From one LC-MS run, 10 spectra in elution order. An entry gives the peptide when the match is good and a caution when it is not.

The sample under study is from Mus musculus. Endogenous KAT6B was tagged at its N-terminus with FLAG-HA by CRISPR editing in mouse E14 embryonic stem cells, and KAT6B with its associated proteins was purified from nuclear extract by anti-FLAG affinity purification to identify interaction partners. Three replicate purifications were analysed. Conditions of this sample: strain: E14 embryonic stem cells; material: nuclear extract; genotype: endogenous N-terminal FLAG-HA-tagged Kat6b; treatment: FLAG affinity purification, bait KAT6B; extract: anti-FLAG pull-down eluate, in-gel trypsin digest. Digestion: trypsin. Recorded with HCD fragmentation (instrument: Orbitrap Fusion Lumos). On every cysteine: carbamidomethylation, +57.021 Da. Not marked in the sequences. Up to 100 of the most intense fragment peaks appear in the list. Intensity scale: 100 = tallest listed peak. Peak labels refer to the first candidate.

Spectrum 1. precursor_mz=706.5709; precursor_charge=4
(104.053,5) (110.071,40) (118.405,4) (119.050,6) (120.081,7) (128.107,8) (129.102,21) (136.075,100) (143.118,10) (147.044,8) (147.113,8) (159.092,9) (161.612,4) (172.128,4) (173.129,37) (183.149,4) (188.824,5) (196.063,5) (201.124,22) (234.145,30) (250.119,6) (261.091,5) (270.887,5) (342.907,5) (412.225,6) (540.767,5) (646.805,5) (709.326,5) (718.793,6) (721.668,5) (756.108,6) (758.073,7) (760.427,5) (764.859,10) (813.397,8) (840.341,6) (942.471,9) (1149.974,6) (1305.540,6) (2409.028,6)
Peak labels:
147.113  y1+ +K
234.145  y2+ +S
709.326  y6+
1305.540  y11+
718.793  y12++ +M
1149.974  y20++
201.124  b2+ +VT
129.102  y1-H2O+
173.129  a2+
104.053  imm. M
110.071  imm. H
120.081  imm. F
Hits: {"VTVSHPFMTSADLMEAQHMCSLDSK selected as M+1": "90%"}
Theoretical neutral mass: 2821.2543 Da
Intensity explained: 42%
Bond coverage: 7 of 24
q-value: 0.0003
Protein: Origin recognition complex subunit 4 (Orc4, O88708)
Neutral mass: 2822.254 Da (M+1 peak)

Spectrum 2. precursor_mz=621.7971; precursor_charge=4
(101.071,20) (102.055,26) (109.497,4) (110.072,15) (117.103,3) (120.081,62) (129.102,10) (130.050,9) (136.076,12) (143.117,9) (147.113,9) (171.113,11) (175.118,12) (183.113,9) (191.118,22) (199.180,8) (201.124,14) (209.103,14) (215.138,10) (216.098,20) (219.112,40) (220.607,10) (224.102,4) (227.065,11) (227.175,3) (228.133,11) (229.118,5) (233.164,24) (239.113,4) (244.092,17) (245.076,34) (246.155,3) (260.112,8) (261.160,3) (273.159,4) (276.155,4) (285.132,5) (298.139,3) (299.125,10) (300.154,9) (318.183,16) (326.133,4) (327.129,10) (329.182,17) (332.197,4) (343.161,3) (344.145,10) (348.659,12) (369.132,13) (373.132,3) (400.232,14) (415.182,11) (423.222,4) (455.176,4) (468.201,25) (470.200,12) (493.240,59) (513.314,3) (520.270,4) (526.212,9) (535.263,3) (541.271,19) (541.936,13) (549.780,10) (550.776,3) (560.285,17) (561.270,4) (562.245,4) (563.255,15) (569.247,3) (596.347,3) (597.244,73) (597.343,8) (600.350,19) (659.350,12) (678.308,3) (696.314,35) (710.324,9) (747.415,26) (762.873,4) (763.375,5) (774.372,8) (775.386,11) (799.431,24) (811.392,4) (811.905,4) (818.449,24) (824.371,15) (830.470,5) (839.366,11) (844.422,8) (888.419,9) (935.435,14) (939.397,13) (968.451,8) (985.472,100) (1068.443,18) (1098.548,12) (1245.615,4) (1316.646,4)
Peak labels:
147.113  y1+ +K
276.155  y2+ +E
423.222  y3+ +F
560.285  y4+ +H
659.350  y5+ +V
774.372  y6+ +D
888.419  y7+ +N
985.472  y8+ +P
493.240  y8++
1098.548  y9+ +I
549.780  y9++
1245.615  y10+ +F
1316.646  y11+ +A
209.103  b2+ +HA
369.132  b3+ +C
468.201  b4+ +V
597.244  b5+ +E
299.125  b5++
696.314  b6+ +V
348.659  b6++
824.371  b7+ +Q
939.397  b8+ +D
470.200  b8++
1068.443  b9+ +E
129.102  y1-H2O+
968.451  y8-NH3+
541.271  y9-NH3++
678.308  b6-H2O+
526.212  b9-NH3++
569.247  a5+
143.117  VA-CO internal
171.113  VA internal
191.118  AF-CO internal
201.124  VE-CO internal
216.098  QD-CO internal
219.112  AF internal
227.065  DE-H2O internal
228.133  VQ internal
229.118  VE internal
233.164  FI-CO internal
244.092  QD internal
245.076  DE internal
261.160  FI internal
285.132  HF internal
300.154  EVA internal
318.183  VAF internal
326.133  DEV-H2O internal
327.129  PND internal
332.197  AFI internal
343.161  VQD internal
344.145  DEV internal
373.132  QDE internal
415.182  DEVA internal
563.255  PNDVH internal
710.324  PNDVHF internal
101.071  imm. Q
102.055  imm. E
110.072  imm. H
120.081  imm. F
Hits: {"HACVEVQDEVAFIPNDVHFEK selected as M+1": "99%"}
Theoretical neutral mass: 2482.1587 Da
Intensity explained: 74%
Bond coverage: 19 of 20
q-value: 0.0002
Protein: DNA mismatch repair protein Msh2 (Msh2, P43247)
Neutral mass: 2483.159 Da (M+1 peak)

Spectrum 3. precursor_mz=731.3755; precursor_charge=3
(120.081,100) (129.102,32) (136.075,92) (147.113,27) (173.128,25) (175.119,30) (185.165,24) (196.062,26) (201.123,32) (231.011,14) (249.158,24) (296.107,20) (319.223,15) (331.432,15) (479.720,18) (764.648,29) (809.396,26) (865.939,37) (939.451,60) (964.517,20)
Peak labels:
175.119  y1+ +R
809.396  y14++
865.939  y15++ +I
939.451  y16++ +M[Oxidation]
201.123  b2+ +LS
173.128  a2+
Hits: {"LSIM[Oxidation]IEECGGLDKIEALQR selected as M+1": "90%"}
Theoretical neutral mass: 2190.1024 Da
Intensity explained: 31%
Bond coverage: 5 of 18
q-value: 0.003
Protein: Importin subunit alpha-1 (Kpna2, P52293)
Neutral mass: 2191.105 Da (M+1 peak)

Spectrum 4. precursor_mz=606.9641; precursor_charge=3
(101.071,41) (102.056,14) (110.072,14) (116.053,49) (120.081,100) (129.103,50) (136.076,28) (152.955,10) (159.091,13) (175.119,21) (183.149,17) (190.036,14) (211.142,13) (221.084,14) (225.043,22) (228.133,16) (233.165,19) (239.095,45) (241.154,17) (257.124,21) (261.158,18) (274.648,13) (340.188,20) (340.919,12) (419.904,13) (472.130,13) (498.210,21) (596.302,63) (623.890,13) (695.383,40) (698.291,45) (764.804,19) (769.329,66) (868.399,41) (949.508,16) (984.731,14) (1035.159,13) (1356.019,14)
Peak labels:
175.119  y1+ +R
498.210  y3+ +YC
698.291  y5+ +AE
769.329  y6+ +A
868.399  y7+ +V
340.188  b3+ +[Delta:H(2)C(2)]-ELA
596.302  b5+ +QQ
241.154  a2+
101.071  imm. Q
102.056  imm. E
136.076  imm. Y
Hits: {"[Delta:H(2)C(2)]-ELAQQVQQVAAEYCR": "85%"}
Theoretical neutral mass: 1817.8730 Da
Intensity explained: 38%
Bond coverage: 7 of 14
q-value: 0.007
Protein: Probable ATP-dependent RNA helicase DDX5 (Ddx5, Q61656)
Neutral mass: 1817.870 Da

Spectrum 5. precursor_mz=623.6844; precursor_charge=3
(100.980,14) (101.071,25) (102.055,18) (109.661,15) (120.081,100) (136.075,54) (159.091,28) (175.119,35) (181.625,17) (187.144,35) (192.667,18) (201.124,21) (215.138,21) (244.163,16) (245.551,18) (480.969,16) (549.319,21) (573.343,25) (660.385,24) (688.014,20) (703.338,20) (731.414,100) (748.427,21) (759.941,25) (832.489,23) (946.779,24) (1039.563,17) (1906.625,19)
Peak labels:
175.119  y1+ +R
573.343  y4+ +WVL
660.385  y5+ +S
731.414  y6+ +A
215.138  b2+ +TL
187.144  a2+
159.091  imm. W
Hits: {"TLSSAHAAVSLVASWVLR selected as M+1": "90%"}
Theoretical neutral mass: 1867.0316 Da
Intensity explained: 34%
Bond coverage: 5 of 17
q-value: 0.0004
Protein: Nucleolar pre-ribosomal-associated protein 1 (Urb1, Q571H0)
Neutral mass: 1868.031 Da (M+1 peak)

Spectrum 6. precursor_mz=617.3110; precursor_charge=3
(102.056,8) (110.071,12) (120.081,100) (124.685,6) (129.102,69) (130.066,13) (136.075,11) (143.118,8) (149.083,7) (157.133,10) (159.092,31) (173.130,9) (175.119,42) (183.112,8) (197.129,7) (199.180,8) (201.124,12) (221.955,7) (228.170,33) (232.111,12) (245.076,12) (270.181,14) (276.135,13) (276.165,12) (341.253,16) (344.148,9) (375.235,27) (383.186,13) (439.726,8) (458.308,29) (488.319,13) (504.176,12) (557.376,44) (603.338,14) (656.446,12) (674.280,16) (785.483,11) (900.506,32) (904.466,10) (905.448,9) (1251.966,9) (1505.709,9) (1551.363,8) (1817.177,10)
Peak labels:
175.119  y1+ +R
458.308  y4+ +AVL
557.376  y5+ +V
656.446  y6+ +V
785.483  y7+ +E
900.506  y8+ +D
504.176  b4+
674.280  b6+ +VA
232.111  a2+
270.181  VVA internal
344.148  VDE internal
102.056  imm. E
120.081  imm. F
Hits: {"CVDEVAFQDEVVAVLR selected as M+1": "99%"}
Theoretical neutral mass: 1847.9087 Da
Intensity explained: 44%
Bond coverage: 8 of 15
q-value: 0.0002
Protein: Replication factor C subunit 4 (Rfc4, Q99J62)
Neutral mass: 1848.911 Da (M+1 peak)

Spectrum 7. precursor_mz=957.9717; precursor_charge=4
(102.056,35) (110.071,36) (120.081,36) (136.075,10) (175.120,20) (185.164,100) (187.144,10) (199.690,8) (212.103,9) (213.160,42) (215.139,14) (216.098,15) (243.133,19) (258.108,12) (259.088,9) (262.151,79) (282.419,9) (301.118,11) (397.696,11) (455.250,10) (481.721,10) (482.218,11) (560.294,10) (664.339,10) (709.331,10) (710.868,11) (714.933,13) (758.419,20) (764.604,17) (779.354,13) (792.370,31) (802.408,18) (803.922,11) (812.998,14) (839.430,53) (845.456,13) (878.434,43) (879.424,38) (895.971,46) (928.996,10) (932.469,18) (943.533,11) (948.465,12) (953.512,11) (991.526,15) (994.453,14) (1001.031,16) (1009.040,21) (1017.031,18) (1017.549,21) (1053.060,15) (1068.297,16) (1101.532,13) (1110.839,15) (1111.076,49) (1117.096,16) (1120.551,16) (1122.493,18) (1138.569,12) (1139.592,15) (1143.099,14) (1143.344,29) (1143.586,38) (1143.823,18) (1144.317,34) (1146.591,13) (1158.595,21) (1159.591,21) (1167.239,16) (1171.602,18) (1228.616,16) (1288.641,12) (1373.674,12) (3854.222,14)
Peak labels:
175.120  y1+ +R
482.218  y3+ +CF
792.370  y6+ +PVN
879.424  y7+ +S
994.453  y8+ +D
1122.493  y9+ +Q
803.922  b15++
839.430  b16++ +A
895.971  b17++ +L
1017.031  b19++ +LE
1117.096  b21++ +AE
943.533  b18-H2O++
1158.595  b22-H2O++
258.108  GEA internal
102.056  imm. E
110.071  imm. H
120.081  imm. F
Hits: {"RFPETVVQHGVGLGEALLEAETIEEQDSPVNCFR selected as M+2": "90%"}
Theoretical neutral mass: 3825.8632 Da
Intensity explained: 28%
Bond coverage: 11 of 33
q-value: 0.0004
Protein: Integrator complex subunit 10 (Ints10, Q8K2A7)
Neutral mass: 3827.858 Da (M+2 peak)

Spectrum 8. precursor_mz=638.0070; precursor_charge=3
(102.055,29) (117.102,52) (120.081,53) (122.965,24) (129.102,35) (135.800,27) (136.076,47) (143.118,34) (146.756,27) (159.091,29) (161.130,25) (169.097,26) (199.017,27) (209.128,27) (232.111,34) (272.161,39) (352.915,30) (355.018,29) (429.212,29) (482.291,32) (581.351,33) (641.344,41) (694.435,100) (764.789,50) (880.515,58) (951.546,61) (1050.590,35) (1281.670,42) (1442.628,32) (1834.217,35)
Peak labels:
482.291  y4+
581.351  y5+ +V
694.435  y6+ +L
880.515  y7+ +W
951.546  y8+ +A
1281.670  y11+ +CAV
641.344  y11++
232.111  a2+
272.161  SLA internal
159.091  imm. W
Hits: {"VCSLAVCAVAWLVAHVR selected as M+1": "90%"}
Theoretical neutral mass: 1910.0019 Da
Intensity explained: 41%
Bond coverage: 6 of 16
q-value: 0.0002
Protein: Mediator of RNA polymerase II transcription subunit 24 (Med24, Q99K74)
Neutral mass: 1910.999 Da (M+1 peak)

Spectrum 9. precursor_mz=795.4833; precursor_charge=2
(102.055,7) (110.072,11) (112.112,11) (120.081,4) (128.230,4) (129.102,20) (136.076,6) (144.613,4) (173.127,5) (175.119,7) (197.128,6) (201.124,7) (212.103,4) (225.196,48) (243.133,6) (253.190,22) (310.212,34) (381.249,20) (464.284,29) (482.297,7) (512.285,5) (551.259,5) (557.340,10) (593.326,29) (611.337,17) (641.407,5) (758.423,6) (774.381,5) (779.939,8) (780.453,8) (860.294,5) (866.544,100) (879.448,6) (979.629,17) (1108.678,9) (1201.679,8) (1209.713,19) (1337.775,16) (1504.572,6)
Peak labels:
175.119  y1+ +R
557.340  y5+
866.544  y8+ +PIV
979.629  y9+ +L
1108.678  y10+ +E
1209.713  y11+ +T
1337.775  y13+ +GA
253.190  b2+ +[Delta:H(2)C(2)]-LL
310.212  b3+ +G
381.249  b4+ +A
482.297  b5+ +T
611.337  b6+ +E
464.284  b5-H2O+
593.326  b6-H2O+
112.112  a1+
225.196  a2+
173.127  VT-CO internal
201.124  VT internal
243.133  EL internal
102.055  imm. E
Hits: {"[Delta:H(2)C(2)]-LLGATELPIVTPALR": "85%"}
Theoretical neutral mass: 1588.9552 Da
Intensity explained: 77%
Bond coverage: 8 of 14
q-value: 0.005
Protein: Importin subunit alpha-1 (Kpna2, P52293)
Neutral mass: 1588.952 Da

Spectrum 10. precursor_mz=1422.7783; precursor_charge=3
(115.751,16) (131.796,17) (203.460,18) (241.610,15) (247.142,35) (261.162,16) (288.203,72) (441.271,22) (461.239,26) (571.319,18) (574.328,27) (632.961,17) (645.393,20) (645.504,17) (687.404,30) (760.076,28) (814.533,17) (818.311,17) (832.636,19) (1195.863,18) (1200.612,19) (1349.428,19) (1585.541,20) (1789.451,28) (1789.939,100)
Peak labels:
288.203  y2+ +IR
571.319  y5+ +PAD
247.142  b2+ +VF
461.239  b4+ +VD
574.328  b5+ +L
687.404  b6+ +L
441.271  VDLL internal
Hits: {"VFVDLLPAAQCTQFINQLLGVVPLSTPTEDKLALPADIR selected as M+3": "30%", "VFVDLLPAAQCTQFIN[Deamidated]QLLGVVPLSTPTEDKLALPADIR selected as M+2": "15%"}
Neutral mass: 4265.313 Da (M+3 peak)